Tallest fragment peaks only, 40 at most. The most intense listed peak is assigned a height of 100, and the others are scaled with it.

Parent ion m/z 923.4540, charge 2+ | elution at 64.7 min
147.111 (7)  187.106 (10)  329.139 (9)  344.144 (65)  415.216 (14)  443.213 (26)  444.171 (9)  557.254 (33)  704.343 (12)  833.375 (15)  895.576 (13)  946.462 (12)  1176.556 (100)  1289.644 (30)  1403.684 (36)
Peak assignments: 147.111 is y1, 704.343 is y6, 833.375 is y7, 946.462 is y8, 1176.556 is y10, 1289.644 is y11, 1403.684 is y12, 344.144 is b3, 443.213 is b4, 557.254 is b5, 415.216 is a4, 444.171 is int(DDVN)
Sequences that fit: {"IDDVNITELEDDDVLK": 0.99}
PTMs: none | Molecular formula: C78H128N18O33 | Calculated monoisotopic mass: 1844.8891 Da | Backbone bonds with an ion: 8 of 15 | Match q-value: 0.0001 | Protein: Ubiquitin carboxyl-terminal hydrolase 3 (UBP3, Q01477) | Observed mass: 1844.893 Da

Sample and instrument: The sample material stems from Saccharomyces cerevisiae. Sample details: strain: BY4741; material: cells; genotype: ARD1-protein A tagged; treatment: bait Ard1p (NatA); extract: IgG affinity purification of translating ribosomes (sel-TRAP). Protease: trypsin. Spectra were acquired by HCD fragmentation; the instrument was Q Exactive.